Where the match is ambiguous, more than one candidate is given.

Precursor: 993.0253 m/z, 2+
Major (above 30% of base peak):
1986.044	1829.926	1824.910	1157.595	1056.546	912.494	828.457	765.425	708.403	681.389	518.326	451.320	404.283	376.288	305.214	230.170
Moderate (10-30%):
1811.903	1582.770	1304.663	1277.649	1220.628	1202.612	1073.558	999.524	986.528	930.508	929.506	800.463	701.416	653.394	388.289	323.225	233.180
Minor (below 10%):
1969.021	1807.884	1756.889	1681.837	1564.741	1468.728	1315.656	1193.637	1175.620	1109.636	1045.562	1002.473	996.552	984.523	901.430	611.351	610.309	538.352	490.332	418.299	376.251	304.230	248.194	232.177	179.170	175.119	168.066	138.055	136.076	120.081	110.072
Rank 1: [TMTpro]-VNYFTGSFGPC[Carbamidomethyl]K[TMTpro]
Confidence: firm
Not ruled out: n/a
Modifications: a TMTpro tag on the N-terminus, carbamidomethylation on C11 and a TMTpro tag on K12
Chemical formula: C79[13C]14H139N17[15N]4O24S
Intensity explained: 59%
Cleavages seen: 11 of 11
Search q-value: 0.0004
Source protein: Carnosine synthase 1 (CARNS1, A0A9F5MVE0)
Organism: Python bivittatus
Observed mass: 1984.036 Da
Peak identities: 120.081 is F immonium; 136.076 is Y immonium; 305.214 is whole tag; 376.288 is a1; 404.283 is b1; 451.320 is y1; 490.332 is a2; 518.326 is b2; 611.351 is y2; 653.394 is a3; 681.389 is b3; 708.403 is y3; 765.425 is y4; 800.463 is a4; 828.457 is b4; 912.494 is y5; 929.506 is b5; 986.528 is b6; 999.524 is y6; 1045.562 is a7; 1056.546 is y7; 1073.558 is b7; 1157.595 is y8; 1202.612 is b8-H2O; 1220.628 is b8; 1277.649 is b9; 1304.663 is y9; 1564.741 is y11-NH3

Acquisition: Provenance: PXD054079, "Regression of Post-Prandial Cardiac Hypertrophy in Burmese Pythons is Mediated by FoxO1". The specimen is from Python bivittatus. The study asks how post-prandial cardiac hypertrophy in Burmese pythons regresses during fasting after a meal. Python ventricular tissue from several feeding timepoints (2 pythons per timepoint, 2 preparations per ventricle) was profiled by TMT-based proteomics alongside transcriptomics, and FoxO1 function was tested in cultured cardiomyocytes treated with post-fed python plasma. Experimental condition: material: heart ventricle tissue; mixed: pooled feeding timepoints (TMT multiplex). Peptides were produced with trypsin as the protease. MS instrument: Q Exactive HF-X. Fragment peaks have been charge-reduced to 1+ wherever their charge could be determined.